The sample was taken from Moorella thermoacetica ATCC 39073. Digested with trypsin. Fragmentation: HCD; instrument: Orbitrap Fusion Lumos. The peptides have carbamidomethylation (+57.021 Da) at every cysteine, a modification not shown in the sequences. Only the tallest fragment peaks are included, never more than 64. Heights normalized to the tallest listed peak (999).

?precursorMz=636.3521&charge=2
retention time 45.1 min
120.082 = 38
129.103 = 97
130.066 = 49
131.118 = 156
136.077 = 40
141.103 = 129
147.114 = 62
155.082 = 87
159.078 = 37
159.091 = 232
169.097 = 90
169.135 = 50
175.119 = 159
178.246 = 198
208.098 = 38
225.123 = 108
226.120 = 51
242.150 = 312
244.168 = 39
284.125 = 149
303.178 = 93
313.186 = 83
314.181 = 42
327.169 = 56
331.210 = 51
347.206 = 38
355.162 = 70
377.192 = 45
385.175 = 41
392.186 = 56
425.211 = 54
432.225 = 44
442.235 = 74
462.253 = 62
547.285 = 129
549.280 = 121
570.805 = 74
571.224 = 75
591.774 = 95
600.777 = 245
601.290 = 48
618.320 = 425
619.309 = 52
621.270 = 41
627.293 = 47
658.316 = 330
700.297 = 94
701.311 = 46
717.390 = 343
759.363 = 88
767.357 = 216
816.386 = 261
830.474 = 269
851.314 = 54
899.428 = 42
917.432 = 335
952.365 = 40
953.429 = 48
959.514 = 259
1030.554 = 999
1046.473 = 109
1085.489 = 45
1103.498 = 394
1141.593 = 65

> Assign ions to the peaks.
[(175.12, "y1"), (347.21, "y3"), (547.29, "y5"), (618.32, "y6"), (717.39, "y7"), (830.47, "y8"), (959.51, "y9"), (1030.55, "y10"), (242.15, "b2"), (313.19, "b3"), (442.24, "b4"), (601.29, "y6-NH3"), (1141.59, "y11-NH3"), (570.81, "y11-H2O(2+)"), (225.12, "b2-NH3")]

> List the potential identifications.
LQAELVAAETAR
Confidence: almost certain

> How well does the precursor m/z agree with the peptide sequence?
Calculated m/z: 636.3513; error: +1.2 ppm.